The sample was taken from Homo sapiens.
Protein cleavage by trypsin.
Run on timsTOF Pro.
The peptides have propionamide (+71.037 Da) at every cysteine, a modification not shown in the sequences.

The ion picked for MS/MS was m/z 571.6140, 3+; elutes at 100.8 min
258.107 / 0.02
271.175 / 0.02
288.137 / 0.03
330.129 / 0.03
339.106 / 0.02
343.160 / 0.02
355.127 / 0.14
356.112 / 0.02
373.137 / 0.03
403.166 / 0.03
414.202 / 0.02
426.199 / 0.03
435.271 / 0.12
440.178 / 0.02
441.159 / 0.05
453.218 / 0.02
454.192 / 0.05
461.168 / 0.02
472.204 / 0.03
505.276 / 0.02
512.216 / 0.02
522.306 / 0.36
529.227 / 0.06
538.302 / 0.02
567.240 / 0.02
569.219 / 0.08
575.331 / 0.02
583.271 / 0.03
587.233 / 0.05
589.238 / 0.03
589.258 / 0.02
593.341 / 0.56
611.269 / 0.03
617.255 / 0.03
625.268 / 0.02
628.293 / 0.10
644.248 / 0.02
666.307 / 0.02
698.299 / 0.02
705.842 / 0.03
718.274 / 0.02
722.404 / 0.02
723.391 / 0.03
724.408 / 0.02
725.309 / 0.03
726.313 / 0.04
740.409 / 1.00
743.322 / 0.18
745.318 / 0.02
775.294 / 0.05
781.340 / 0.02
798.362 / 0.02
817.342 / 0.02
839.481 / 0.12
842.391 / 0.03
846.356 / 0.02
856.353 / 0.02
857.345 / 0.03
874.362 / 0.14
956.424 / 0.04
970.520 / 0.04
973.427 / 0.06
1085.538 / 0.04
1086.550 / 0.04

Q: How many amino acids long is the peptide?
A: 15 residues in total.

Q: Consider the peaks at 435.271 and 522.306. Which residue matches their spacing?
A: Measured gap 87.035 versus residue mass 87.032: a match to serine (S).

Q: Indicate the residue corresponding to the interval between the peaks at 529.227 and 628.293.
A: The two peaks differ by 99.066; this matches valine (V), residue mass 99.068.

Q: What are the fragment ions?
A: {"740.409": "y6", "593.341": "y5", "522.306": "y4", "743.322": "b7", "355.127": "int EQD-H2O", "874.362": "b8", "839.481": "y7", "435.271": "y3", "628.293": "b6", "973.427": "b9", "529.227": "b5", "970.520": "y8", "1086.550": "y9+i", "1085.538": "y9", "472.204": "int VEQD", "330.129": "int DVD", "857.345": "b8-NH3", "723.391": "y6-NH3", "373.137": "int EQD", "725.309": "b7-H2O", "611.269": "b6-NH3", "705.842": "y12-NH3^2", "343.160": "int QDV", "505.276": "y4-NH3", "722.404": "y6-H2O", "258.107": "int EQ", "856.353": "b8-H2O", "271.175": "y2-NH3", "414.202": "b4", "461.168": "int DVDM", "575.331": "y5-H2O"}

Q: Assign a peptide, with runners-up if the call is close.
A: GVEQDVDMVFASFIR
Posterior probability: 99%
Other possibilities: nothing close

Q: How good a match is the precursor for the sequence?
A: Theoretical m/z 571.6153; mass error -2.2 ppm.